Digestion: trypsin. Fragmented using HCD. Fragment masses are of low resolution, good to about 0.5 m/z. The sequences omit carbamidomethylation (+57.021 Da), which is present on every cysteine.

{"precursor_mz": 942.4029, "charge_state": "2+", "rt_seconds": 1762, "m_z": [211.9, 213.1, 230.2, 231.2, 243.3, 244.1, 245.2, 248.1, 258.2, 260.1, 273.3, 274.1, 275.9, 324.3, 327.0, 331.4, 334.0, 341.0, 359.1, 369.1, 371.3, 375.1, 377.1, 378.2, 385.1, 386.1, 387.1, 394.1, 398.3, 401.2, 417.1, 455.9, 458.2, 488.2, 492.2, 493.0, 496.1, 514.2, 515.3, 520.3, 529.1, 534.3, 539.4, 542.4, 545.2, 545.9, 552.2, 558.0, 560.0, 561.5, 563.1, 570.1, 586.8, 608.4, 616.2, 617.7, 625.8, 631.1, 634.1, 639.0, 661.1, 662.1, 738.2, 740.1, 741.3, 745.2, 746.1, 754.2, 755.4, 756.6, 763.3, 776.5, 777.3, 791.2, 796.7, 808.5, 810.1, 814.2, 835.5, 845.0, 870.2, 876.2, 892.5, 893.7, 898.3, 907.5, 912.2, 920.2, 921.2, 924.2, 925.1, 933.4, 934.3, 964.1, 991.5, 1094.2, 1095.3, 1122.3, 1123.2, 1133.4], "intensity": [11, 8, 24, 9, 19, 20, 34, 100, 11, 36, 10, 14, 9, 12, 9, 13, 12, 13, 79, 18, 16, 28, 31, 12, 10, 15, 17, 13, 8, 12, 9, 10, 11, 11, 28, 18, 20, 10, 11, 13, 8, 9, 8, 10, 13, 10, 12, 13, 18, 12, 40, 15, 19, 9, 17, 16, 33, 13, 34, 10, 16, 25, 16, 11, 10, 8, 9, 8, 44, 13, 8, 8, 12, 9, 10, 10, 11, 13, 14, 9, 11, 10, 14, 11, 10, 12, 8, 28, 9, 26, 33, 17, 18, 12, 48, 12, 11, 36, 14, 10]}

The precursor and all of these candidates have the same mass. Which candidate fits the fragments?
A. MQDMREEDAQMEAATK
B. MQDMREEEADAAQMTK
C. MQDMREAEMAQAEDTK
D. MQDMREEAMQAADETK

Final answer: D, MQDMREEAMQAADETK. Ion matches (b and y): 9 for A, 9 for B, 14 for C and 20 for D.

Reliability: 99%
Ions assigned: 248.1 (y2), 260.1 (b2), 359.1 (y3-H2O), 375.1 (b3), 377.1 (y3), 488.2 (b4-H2O), 492.2 (y4), 563.1 (y5), 625.8 (b10^2+), 634.1 (y6), 662.1 (b5), 755.4 (y13^2+), 763.3 (a6), 791.2 (b6), 920.2 (b7), 921.2 (b7 isotope), 933.4 (precursor-H2O^2+), 991.5 (b8), 1122.3 (b9), 1123.2 (b9 isotope)